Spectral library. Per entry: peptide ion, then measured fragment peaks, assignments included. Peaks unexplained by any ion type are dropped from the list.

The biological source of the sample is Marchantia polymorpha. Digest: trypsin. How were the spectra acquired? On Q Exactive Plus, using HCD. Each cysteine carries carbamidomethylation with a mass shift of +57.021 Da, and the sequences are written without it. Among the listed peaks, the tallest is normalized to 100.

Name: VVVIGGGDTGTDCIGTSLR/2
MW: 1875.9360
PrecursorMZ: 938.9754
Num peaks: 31
171.149 22 a(2)
175.119 12 y(1)
185.164 17 int. VI-CO
199.144 82 b(2)
213.159 8 int. VI
270.180 6 int. VIG
298.212 83 b(3)
312.228 4 int. VVI
369.249 8 int. VVIG
375.234 10 y(3)
383.300 6 a(4)
411.296 6 b(4)
476.284 4 y(4)
533.304 27 y(5)
646.388 5 y(6)
724.825 7 y(15)-H2O++
733.829 10 y(15)++
781.366 7 y(16)-H2O++
790.371 24 y(16)++
806.417 16 y(7)
839.903 4 y(17)++
1022.493 9 y(9)
1079.512 25 y(10)
1180.561 25 y(11)
1295.588 9 y(12)
1352.608 15 y(13)
1409.632 30 y(14)
1448.647 7 y(15)-H2O
1466.651 100 y(15)
1579.738 26 y(16)
1678.799 7 y(17)
Reliability: 99%

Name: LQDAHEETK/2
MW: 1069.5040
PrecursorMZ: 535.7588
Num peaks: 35
101.071 4 immonium Q
101.108 3 immonium K
102.055 6 immonium E
110.072 6 immonium H
129.102 46 y(1)-H2O
130.086 17 y(1)-NH3
147.113 35 y(1)
214.155 4 a(2)
225.123 23 b(2)-NH3
230.148 6 y(2)-H2O
242.149 39 b(2)
244.093 7 int. QD
248.160 37 y(2)
324.130 7 int. DAH
357.176 13 b(3)
359.191 6 y(3)-H2O
377.203 7 y(3)
396.152 4 int. HEE
415.188 4 y(7)++
453.171 10 int. DAHE
470.211 31 y(8)-H2O++
470.704 50 y(8)-NH3++
479.217 19 y(8)++
488.236 5 y(4)-H2O
506.245 18 y(4)
526.756 7 parent-H2O++
565.273 5 b(5)
643.303 21 y(5)
714.341 27 y(6)
811.352 9 y(7)-H2O
823.356 14 b(7)
829.367 100 y(7)
939.407 3 y(8)-H2O
940.406 17 y(8)-NH3
957.426 13 y(8)
Reliability: 99%

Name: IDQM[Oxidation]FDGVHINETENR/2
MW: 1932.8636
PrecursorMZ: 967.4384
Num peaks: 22
101.071 9 immonium Q
175.118 16 y(1)
289.160 17 y(2)
357.173 12 b(3)
519.249 12 y(4)
648.284 9 y(5)
762.334 33 y(6)
789.334 8 y(13)++
821.375 18 y(14)-CH4SO++
844.866 15 y(14)-NH3++
853.381 20 y(14)++
875.413 28 y(7)
910.883 13 y(15)++
935.438 100 parent-CH4SO++
958.423 14 parent-H2O++
958.918 24 parent-NH3++
995.443 10 y(8)-NH3
1012.473 54 y(8)
1059.439 11 b(9)
1168.569 31 y(10)
1283.575 14 y(11)
1430.652 11 y(12)
Reliability: 99%

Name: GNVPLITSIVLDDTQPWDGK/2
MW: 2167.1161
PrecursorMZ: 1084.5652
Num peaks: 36
147.112 5 y(1)
159.091 4 immonium W
172.071 40 b(2)
183.148 17 int. PL-CO
201.122 7 int. SI
204.133 15 y(2)
211.143 43 int. PL
226.117 6 int. QP
243.143 6 a(3)
271.139 13 b(3)
319.159 16 y(3)
324.226 23 int. PLI
368.190 7 b(4)
425.273 21 int. PLIT
464.248 9 b(5)-NH3
481.275 9 b(5)
505.238 4 y(4)
512.306 7 int. PLITS
566.362 8 a(6)
577.334 7 b(6)-NH3
584.279 8 y(5)-H2O
594.359 21 b(6)
602.291 100 y(5)
625.388 9 int. PLITSI
695.407 9 b(7)
713.324 8 y(6)-NH3
831.395 11 y(7)
877.503 8 b(9)-H2O
946.416 13 y(8)
949.486 9 y(17)++
1061.445 24 y(9)
1174.532 34 y(10)
1273.599 46 y(11)
1473.728 25 y(13)
1574.761 43 y(14)
1897.977 9 y(17)
Reliability: 99%

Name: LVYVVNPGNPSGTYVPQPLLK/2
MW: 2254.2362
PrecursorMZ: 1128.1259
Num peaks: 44
136.075 19 immonium Y
147.112 4 y(1)
185.163 8 a(2)
211.143 4 int. PL
213.159 26 b(2)
226.118 7 int. PQ
235.143 14 int. VY-CO
260.195 6 y(2)
263.137 20 int. VY
269.123 13 int. NPG
313.185 4 int. VVN
324.226 4 int. PLL
362.205 20 int. VYV
376.221 70 b(3)
383.165 9 int. NPGN
436.252 6 int. PQPL
447.294 22 a(4)
461.275 8 int. VYVV
470.332 39 y(4)
475.289 61 b(4)
476.245 6 int. YVVN
546.365 7 a(5)
549.334 7 int. PQPLL
574.358 21 b(5)
605.289 6 int. PSGTYV
650.362 3 y(12)++
660.405 4 a(6)
671.375 11 b(6)-NH3
688.400 15 b(6)
695.441 100 y(6)
784.424 30 y(15)++
794.509 12 y(7)
841.440 10 y(16)++
939.492 6 b(9)-NH3
956.515 6 b(9)
957.573 7 y(8)
1115.646 9 y(10)
1202.663 5 y(11)
1299.724 80 y(12)
1413.767 7 y(13)
1470.793 9 y(14)
1567.839 88 y(15)
1681.889 26 y(16)
1780.940 9 y(17)
Reliability: 99%

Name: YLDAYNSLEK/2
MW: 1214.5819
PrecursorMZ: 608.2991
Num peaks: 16
102.055 7 immonium E
129.102 10 y(1)-H2O
130.086 6 y(1)-NH3
136.075 100 immonium Y
147.113 9 y(1)
249.159 57 a(2)
258.143 4 y(2)-H2O
277.153 9 b(2)
392.181 6 b(3)
476.270 5 y(4)
590.317 12 y(5)
753.371 7 y(6)
824.413 12 y(7)
921.426 4 y(8)-H2O
939.440 47 y(8)
1052.515 7 y(9)
Reliability: 99%